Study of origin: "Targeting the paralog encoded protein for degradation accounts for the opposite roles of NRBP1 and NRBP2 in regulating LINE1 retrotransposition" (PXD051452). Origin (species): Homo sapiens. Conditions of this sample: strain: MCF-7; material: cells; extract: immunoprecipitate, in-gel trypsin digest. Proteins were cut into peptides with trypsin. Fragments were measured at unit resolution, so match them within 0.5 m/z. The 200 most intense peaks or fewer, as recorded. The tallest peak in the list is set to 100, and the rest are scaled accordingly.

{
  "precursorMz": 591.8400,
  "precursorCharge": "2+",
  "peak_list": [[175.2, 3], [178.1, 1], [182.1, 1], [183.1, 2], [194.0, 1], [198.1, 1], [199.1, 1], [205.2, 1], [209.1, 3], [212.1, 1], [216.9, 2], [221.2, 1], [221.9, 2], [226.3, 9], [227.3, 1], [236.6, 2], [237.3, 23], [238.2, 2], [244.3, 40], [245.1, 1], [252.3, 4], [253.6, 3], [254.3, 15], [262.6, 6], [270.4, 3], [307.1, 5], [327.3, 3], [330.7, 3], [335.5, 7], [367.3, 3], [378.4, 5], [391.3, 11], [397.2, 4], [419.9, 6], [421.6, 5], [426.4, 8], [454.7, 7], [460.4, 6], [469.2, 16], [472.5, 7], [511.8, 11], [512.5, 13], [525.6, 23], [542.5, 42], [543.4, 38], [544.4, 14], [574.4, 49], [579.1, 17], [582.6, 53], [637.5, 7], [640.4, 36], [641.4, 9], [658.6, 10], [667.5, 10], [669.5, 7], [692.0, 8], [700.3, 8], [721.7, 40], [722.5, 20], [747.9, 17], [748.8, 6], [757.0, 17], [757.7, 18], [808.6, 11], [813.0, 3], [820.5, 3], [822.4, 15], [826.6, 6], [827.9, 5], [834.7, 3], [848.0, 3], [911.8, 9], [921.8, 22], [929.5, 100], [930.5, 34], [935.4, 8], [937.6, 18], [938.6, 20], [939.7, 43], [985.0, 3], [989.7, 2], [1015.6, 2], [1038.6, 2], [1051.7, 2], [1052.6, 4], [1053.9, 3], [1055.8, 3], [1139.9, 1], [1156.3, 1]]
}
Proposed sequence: [Delta:H(2)C(2)]-VKGDVDVSLPK
Reliability: weak
Next best: -
Observed mass: 1181.665 Da
Assignments: 244.3 = y2, 543.4 = y5, 658.6 = y6, 929.5 = y9, 254.3 = b2, 426.4 = b4, 640.4 = b6, 826.6 = b8, 939.7 = b9, 237.3 = b2-NH3, 808.6 = b8-H2O, 226.3 = a2 or y2-H2O, 582.6 = parent-H2O^2, 544.4 = y5 iso1, 930.5 = y9 iso1